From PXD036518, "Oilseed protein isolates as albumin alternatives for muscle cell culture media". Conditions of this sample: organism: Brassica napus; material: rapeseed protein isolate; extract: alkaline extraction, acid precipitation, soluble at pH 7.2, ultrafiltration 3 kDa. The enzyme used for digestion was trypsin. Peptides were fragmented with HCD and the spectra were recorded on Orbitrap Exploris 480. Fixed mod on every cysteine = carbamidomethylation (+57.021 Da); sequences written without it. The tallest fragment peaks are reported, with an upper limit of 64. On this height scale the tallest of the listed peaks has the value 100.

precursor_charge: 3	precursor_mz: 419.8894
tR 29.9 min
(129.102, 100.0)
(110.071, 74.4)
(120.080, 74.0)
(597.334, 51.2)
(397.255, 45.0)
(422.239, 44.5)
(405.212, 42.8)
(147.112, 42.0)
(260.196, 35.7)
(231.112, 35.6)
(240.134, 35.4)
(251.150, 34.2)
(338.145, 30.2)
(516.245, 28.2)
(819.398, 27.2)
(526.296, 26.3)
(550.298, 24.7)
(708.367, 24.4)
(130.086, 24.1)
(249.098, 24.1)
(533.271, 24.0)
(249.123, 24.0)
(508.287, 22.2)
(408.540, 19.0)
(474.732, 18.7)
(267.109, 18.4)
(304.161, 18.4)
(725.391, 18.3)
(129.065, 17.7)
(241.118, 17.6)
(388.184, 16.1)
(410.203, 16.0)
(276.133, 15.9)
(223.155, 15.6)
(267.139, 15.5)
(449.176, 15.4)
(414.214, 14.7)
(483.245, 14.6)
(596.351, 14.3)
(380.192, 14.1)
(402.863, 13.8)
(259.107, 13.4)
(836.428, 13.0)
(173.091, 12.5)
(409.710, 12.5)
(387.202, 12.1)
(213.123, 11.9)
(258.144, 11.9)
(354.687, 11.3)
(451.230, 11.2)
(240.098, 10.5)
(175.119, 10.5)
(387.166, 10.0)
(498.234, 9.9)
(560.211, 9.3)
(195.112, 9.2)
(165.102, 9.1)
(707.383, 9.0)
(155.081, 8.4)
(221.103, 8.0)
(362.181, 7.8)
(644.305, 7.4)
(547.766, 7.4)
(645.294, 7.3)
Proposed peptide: KEFQQAQ[+0.9840]HLK, very strong
Mods: deamidation on Q7; Calculated monoisotopic mass: 1256.6513 Da; Bonds covered: 8 of 9; Precursor neutral mass: 1256.646 Da; Residues the ladder does not order: K1-E2
Matched peaks:
(129.102, 100.0) = y1-H2O
(110.071, 74.4) = Imm-H
(120.080, 74.0) = Imm-F
(597.334, 51.2) = y5
(397.255, 45.0) = y3
(422.239, 44.5) = unassigned
(405.212, 42.8) = b3
(147.112, 42.0) = y1
(260.196, 35.7) = y2
(231.112, 35.6) = unassigned
(240.134, 35.4) = b2-H2O
(251.150, 34.2) = int HL
(338.145, 30.2) = int AQ[+0.9840]H
(516.245, 28.2) = b4-NH3
(819.398, 27.2) = unassigned
(526.296, 26.3) = y4
(550.298, 24.7) = unassigned
(708.367, 24.4) = y6-NH3
(130.086, 24.1) = y1-NH3
(249.098, 24.1) = unassigned
(533.271, 24.0) = b4
(249.123, 24.0) = unassigned
(508.287, 22.2) = y4-H2O
(408.540, 19.0) = unassigned
(474.732, 18.7) = unassigned
(267.109, 18.4) = int Q[+0.9840]H
(304.161, 18.4) = unassigned
(725.391, 18.3) = y6
(129.065, 17.7) = unassigned
(241.118, 17.6) = b2-NH3
(388.184, 16.1) = b3-NH3
(410.203, 16.0) = unassigned
(276.133, 15.9) = int FQ
(223.155, 15.6) = int HL-CO
(267.139, 15.5) = b4^2+
(449.176, 15.4) = unassigned
(414.214, 14.7) = prec-NH3^3+
(483.245, 14.6) = unassigned
(596.351, 14.3) = unassigned
(380.192, 14.1) = int Q[+0.9840]HL
(402.863, 13.8) = unassigned
(259.107, 13.4) = unassigned
(836.428, 13.0) = y7-NH3
(173.091, 12.5) = unassigned
(409.710, 12.5) = unassigned
(387.202, 12.1) = b3-H2O
(213.123, 11.9) = unassigned
(258.144, 11.9) = b2
(354.687, 11.3) = y6-NH3^2+
(451.230, 11.2) = int AQ[+0.9840]HL
(240.098, 10.5) = unassigned
(175.119, 10.5) = unassigned
(387.166, 10.0) = unassigned
(498.234, 9.9) = unassigned
(560.211, 9.3) = unassigned
(195.112, 9.2) = unassigned
(165.102, 9.1) = unassigned
(707.383, 9.0) = unassigned
(155.081, 8.4) = unassigned
(221.103, 8.0) = unassigned
(362.181, 7.8) = unassigned
(644.305, 7.4) = b5-NH3
(547.766, 7.4) = b9-NH3^2+
(645.294, 7.3) = unassigned